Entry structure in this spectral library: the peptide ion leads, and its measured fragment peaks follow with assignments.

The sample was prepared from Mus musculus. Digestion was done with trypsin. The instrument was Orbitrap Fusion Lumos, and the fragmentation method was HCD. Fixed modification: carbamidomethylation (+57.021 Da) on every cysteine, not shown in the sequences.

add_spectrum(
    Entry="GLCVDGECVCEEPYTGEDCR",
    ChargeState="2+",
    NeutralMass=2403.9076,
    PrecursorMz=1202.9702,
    peakList=[(171.113, 34, "b2"), (175.119, 39, "y1"), (178.238, 57), (226.477, 31), (229.337, 30), (232.111, 127, "CV-CO internal"), (240.133, 117), (245.307, 30), (256.092, 34), (260.106, 95, "CV internal"), (290.080, 47, "EC internal"), (298.141, 33), (302.296, 30), (303.145, 33, "a3"), (312.983, 33), (331.143, 266, "b3"), (335.149, 640, "y2"), (339.206, 54), (347.100, 56, "GEC internal"), (366.134, 35), (375.133, 143, "CVD internal"), (418.179, 44), (446.174, 38), (450.177, 101, "y3"), (543.190, 47), (561.198, 93), (636.239, 164, "y5"), (713.295, 50, "b7-H2O"), (737.290, 197, "y6"), (937.375, 59), (980.376, 62, "y8-NH3"), (997.403, 999, "y8"), (1056.490, 42), (1126.446, 198, "y9"), (1238.475, 44), (1245.805, 42), (1255.490, 142, "y10"), (1398.490, 44, "y11-NH3"), (1415.522, 353, "y11"), (1514.595, 96, "y12"), (1515.582, 114), (1674.626, 128, "y13"), (1675.616, 180, "y13 13C"), (1860.666, 56, "y15"), (1861.693, 81), (1975.672, 65), (1976.710, 84)]
)
Assignment confidence: 90%

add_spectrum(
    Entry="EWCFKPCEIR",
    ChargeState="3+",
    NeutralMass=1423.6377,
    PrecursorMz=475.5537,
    peakList=[(129.102, 586), (130.065, 128), (130.086, 37), (132.080, 101), (133.042, 137, "imm. C(cam)"), (136.075, 72), (139.049, 26), (147.113, 62), (153.066, 29), (157.060, 84), (159.091, 40, "imm. W"), (167.081, 31), (169.096, 32), (170.059, 40), (175.118, 174, "y1"), (178.242, 38), (185.164, 103), (187.086, 58), (199.180, 37), (200.139, 48), (201.123, 36), (219.149, 211), (225.102, 42), (240.133, 36), (247.144, 79), (253.096, 35), (270.123, 310), (275.166, 32), (276.169, 88), (280.110, 254), (288.134, 79, "a2"), (288.203, 169, "y2"), (290.079, 37), (298.117, 62, "b2-H2O"), (308.105, 83), (308.142, 29), (329.091, 49), (337.668, 175, "y5²⁺"), (341.093, 42), (370.845, 51), (371.188, 40), (393.203, 44, "y6-NH3²⁺"), (401.714, 197, "y6²⁺"), (546.268, 35), (546.750, 53, "y8-NH3²⁺"), (555.264, 211, "y8²⁺"), (577.277, 95, "y4"), (603.345, 121), (604.346, 148), (657.307, 50, "y5-NH3"), (674.329, 999, "y5"), (702.416, 146), (703.415, 345), (736.367, 39), (737.388, 94), (802.424, 139, "y6"), (836.458, 45), (850.484, 97), (851.500, 42)]
)
Assignment confidence: 99%

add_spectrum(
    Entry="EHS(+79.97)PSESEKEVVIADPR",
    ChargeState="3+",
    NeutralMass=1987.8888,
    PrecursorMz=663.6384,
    peakList=[(175.119, 78, "y1"), (178.235, 12), (181.060, 24), (185.165, 26, "VI-CO internal"), (195.112, 13), (199.071, 14), (201.123, 11), (213.160, 17, "VI internal"), (216.098, 56), (221.103, 24), (240.134, 19), (249.098, 60, "b2-H2O"), (254.162, 18, "y2-H2O"), (255.145, 31, "y2-NH3"), (267.109, 88, "b2"), (272.172, 999, "y2"), (287.136, 15), (300.155, 12, "IAD internal"), (318.120, 25), (336.131, 48, "b3-H3PO4"), (350.114, 19), (405.223, 20), (416.098, 38, "b3-H2O"), (434.108, 21, "b3"), (456.281, 11, "KEVV internal"), (458.235, 10, "y4"), (480.793, 10), (481.294, 33), (543.728, 17), (552.735, 25), (571.321, 43, "y5"), (582.174, 19), (587.720, 12), (592.719, 23), (593.229, 13), (601.724, 59, "b10-H2O²⁺"), (610.731, 14, "b10²⁺"), (614.812, 15), (625.654, 14), (630.992, 91), (637.263, 18), (637.777, 15), (645.847, 13), (651.260, 51, "b11-H2O²⁺"), (657.637, 11, "precursor-H2O³⁺"), (658.301, 21, "PSESEK internal"), (660.256, 11), (670.391, 62, "y6"), (686.797, 19), (695.432, 15), (696.440, 17), (710.368, 15), (711.219, 18), (718.282, 11), (729.227, 35, "b6-H2O"), (752.882, 17), (753.381, 20), (753.888, 55), (755.434, 13), (759.358, 11), (769.459, 44, "y7"), (774.414, 11), (780.401, 14), (787.356, 14), (788.400, 22), (788.905, 52), (789.407, 107), (798.244, 13), (798.415, 16), (801.881, 11), (802.877, 25), (829.386, 11), (837.890, 13), (838.393, 44), (844.926, 15), (847.315, 11), (850.864, 11, "b15-NH3²⁺"), (865.344, 14), (868.430, 10), (886.422, 17), (887.403, 19), (898.502, 33, "y8"), (927.287, 22), (945.303, 26, "b8-H2O"), (962.323, 13), (963.318, 21, "b8"), (977.533, 18), (985.500, 15), (1054.507, 11), (1073.394, 10, "b9-H2O"), (1082.533, 18), (1203.496, 12), (1284.632, 24), (1301.504, 15, "b11-H2O"), (1354.653, 13)]
)
Assignment confidence: 99%

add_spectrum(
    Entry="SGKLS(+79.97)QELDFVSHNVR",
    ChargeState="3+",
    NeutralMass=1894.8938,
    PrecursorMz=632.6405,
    peakList=[(159.091, 37), (167.081, 37), (173.128, 89), (175.119, 130, "y1"), (178.234, 42), (186.123, 84, "GK internal"), (195.077, 30), (198.086, 34), (201.122, 61, "LD-CO internal"), (219.149, 48), (225.099, 30, "SH internal"), (226.082, 31), (229.119, 34, "LD internal"), (235.108, 36, "DF-CO internal"), (244.165, 29), (263.101, 31, "DF internal"), (263.148, 72, "y4²⁺"), (272.171, 85), (273.156, 50, "b3"), (274.187, 30, "y2"), (292.164, 29, "b6-H3PO4²⁺"), (306.664, 193, "y5²⁺"), (327.130, 91), (355.124, 41), (356.199, 78, "y6²⁺"), (356.688, 61, "b7-H3PO4²⁺"), (368.228, 70, "b4-H2O"), (385.256, 74), (386.241, 126, "b4"), (388.231, 131, "y3"), (429.734, 98, "y7²⁺"), (438.213, 29, "VSHN internal"), (440.216, 26), (455.256, 30), (462.234, 40), (470.742, 71, "b9-H3PO4²⁺"), (487.245, 49, "y8²⁺"), (498.340, 62), (519.729, 30, "b9²⁺"), (525.290, 255, "y4"), (543.788, 49, "y9²⁺"), (544.278, 59, "b10-H3PO4²⁺"), (551.964, 50), (555.242, 37), (569.332, 28), (571.309, 27), (583.320, 63, "b6-H3PO4"), (593.979, 29), (594.309, 87, "y5-H2O"), (595.296, 52, "y5-NH3"), (599.980, 246, "precursor-H3PO4³⁺"), (608.309, 32, "y10²⁺"), (608.816, 33, "y10²⁺ 13C"), (612.322, 999, "y5"), (626.967, 31, "precursor-NH3³⁺"), (655.337, 27), (663.836, 29), (664.320, 31), (669.285, 43), (672.334, 32, "y11²⁺"), (674.348, 97), (685.334, 26), (694.355, 43), (698.343, 37), (706.849, 102, "y12-H3PO4²⁺"), (711.390, 340, "y6"), (712.375, 224), (713.368, 57), (720.848, 111), (754.886, 27), (763.392, 152, "y13-H3PO4²⁺"), (763.895, 156, "y13-H3PO4²⁺ 13C"), (767.263, 37), (768.403, 27), (778.742, 26), (796.429, 30), (802.402, 52), (810.342, 68, "b7"), (811.361, 26), (816.374, 31), (825.449, 36, "b8-H3PO4"), (826.442, 27), (840.493, 36), (858.459, 205, "y7"), (922.464, 35), (923.449, 43), (940.471, 193, "b9-H3PO4"), (956.461, 26, "y8-NH3"), (973.486, 258, "y8"), (1020.449, 28, "b9-H2O"), (1038.452, 169, "b9"), (1055.549, 47), (1057.551, 26), (1069.535, 27, "y9-NH3"), (1086.568, 73, "y9"), (1087.549, 183, "b10-H3PO4"), (1186.555, 35), (1213.616, 27), (1215.603, 26, "y10"), (1216.610, 30, "y10 13C")]
)
Assignment confidence: 99%